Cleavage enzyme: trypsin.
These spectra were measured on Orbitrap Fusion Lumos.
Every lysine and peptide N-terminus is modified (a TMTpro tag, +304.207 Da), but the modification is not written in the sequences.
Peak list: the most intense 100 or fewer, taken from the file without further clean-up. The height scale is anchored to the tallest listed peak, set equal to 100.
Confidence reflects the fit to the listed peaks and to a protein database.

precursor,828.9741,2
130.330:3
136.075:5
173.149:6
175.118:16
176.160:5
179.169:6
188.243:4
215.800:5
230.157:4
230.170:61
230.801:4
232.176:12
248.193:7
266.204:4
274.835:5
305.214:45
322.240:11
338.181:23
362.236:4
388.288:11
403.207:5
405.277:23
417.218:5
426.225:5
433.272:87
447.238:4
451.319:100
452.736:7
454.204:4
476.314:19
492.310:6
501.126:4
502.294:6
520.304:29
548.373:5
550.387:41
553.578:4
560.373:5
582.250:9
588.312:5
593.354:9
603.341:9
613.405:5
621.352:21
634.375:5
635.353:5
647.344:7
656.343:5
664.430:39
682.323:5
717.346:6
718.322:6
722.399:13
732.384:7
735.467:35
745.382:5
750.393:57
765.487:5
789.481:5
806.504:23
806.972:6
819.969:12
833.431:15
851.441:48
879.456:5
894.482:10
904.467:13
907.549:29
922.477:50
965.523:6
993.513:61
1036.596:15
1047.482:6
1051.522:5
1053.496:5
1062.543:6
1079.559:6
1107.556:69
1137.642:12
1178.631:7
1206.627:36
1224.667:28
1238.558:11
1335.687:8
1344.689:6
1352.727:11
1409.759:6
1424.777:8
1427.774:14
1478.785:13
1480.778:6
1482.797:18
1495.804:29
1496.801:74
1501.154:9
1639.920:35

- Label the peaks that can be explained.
  451.319 y_1
550.387 y_2
664.430 y_3
735.467 y_4
806.504 y_5
907.549 y_6
1036.596 y_7
1137.642 y_8
1224.667 y_9
433.272 b_1
520.304 b_2
621.352 b_3
750.393 b_4
851.441 b_5
922.477 b_6
993.513 b_7
1107.556 b_8
1206.627 b_9
789.481 y_5-NH3
502.294 b_2-H2O
603.341 b_3-H2O
732.384 b_4-H2O
833.431 b_5-H2O
904.467 b_6-H2O
405.277 a_1
492.310 a_2
593.354 a_3
722.399 a_4
894.482 a_6
965.523 a_7
1079.559 a_8
1178.631 a_9
819.969 precursor-H2O++
305.214 cleaved tag

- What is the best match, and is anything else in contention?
  QSTETAANVK
Confidence: 0.99

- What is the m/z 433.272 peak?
  At m/z 433.272 the ion is b_1, which denotes the first residue (Q), charge 1+.